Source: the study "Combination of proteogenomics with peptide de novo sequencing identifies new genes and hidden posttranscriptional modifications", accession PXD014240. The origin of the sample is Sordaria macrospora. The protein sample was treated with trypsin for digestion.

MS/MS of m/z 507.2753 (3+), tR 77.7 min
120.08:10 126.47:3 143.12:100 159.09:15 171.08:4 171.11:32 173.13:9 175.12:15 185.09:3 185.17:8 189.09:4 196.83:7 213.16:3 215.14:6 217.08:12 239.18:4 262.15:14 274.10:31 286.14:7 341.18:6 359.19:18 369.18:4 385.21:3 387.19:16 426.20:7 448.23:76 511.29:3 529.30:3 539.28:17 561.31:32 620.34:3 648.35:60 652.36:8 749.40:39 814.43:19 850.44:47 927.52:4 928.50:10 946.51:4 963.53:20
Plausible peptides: {"GLTDGIITTSLWSR": 0.98}
Modifications: none
Chemical formula: C67H110N18O22
Calculated monoisotopic mass: 1518.8042 Da
Share of listed intensity explained: 85%
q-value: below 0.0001
Protein match: Inositol polyphosphate-related phosphatase domain-containing protein (SMACR_02726, A0A8S8ZZU0)
Measured neutral mass: 1518.804 Da
Residues the ladder does not order: G1-L2, T3-D4, G5-I6
Peaks accounted for: a2 = 143.12, Imm-W = 159.09, internal TS-H2O = 171.08, b2 = 171.11, y1 = 175.12, internal TS = 189.09, internal LT = 215.14, internal TD = 217.08, y2 = 262.15, internal TDG = 274.10, internal DGI = 286.14, a4 = 359.19, b4-H2O = 369.18, b4 = 387.19, b5-H2O = 426.20, y3 = 448.23, b6-H2O = 539.28, y4 = 561.31, y5 = 648.35, b7-H2O = 652.36, y6 = 749.40, y7 = 850.44, y8 = 963.53